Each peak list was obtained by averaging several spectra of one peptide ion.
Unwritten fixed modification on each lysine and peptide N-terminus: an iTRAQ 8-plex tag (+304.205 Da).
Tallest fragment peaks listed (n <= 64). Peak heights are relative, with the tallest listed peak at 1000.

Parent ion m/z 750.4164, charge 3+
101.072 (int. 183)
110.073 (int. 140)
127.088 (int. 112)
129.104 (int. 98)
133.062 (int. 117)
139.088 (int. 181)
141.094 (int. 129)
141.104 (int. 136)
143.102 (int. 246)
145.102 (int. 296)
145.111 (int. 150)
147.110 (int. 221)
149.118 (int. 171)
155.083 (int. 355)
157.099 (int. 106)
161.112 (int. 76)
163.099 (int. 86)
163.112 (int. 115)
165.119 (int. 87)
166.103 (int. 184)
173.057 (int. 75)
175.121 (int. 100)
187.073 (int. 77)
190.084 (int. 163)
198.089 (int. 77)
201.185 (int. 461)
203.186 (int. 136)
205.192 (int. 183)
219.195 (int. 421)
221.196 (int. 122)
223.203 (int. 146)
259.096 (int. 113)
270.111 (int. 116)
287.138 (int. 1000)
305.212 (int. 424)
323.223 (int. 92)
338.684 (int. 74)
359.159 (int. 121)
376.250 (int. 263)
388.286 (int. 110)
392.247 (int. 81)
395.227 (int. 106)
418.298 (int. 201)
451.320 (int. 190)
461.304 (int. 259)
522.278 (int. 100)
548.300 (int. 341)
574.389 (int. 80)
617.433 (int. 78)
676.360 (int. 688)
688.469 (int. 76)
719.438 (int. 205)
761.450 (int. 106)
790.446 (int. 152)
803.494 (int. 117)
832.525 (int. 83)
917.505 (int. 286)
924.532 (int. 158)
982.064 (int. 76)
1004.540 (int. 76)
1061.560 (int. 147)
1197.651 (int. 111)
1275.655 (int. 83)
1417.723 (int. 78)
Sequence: AGDQIQSGVDAAIKPGN
Posterior probability: 99%
PTMs: only the fixed ones
Chemical formula: C82[13C]14H161N27[15N]2O32
Monoisotopic mass: 2248.2273 Da
Explained intensity: 41%
Cleavages seen: 12 of 16
Protein: Large ribosomal subunit protein uL2 (rplB, P60422)
Peak labels:
m/z 101.072: immonium Q
m/z 133.062: y1
m/z 173.057: y2-NH3
m/z 190.084: y2
m/z 270.111: y3-NH3
m/z 287.138: y3
m/z 305.212: intact tag
m/z 359.159: int(SGVD)
m/z 376.250: b1
m/z 548.300: b3
m/z 617.433: int(AIK)
m/z 676.360: b4
m/z 688.469: int(AAIK)
m/z 719.438: y4
m/z 832.525: y5
m/z 917.505: b6
m/z 982.064: b14++
m/z 1004.540: b7
m/z 1061.560: b8
m/z 1275.655: b10
m/z 1417.723: b12

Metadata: The sample analysed here came from Escherichia coli. For these spectra the fragmentation method was HCD.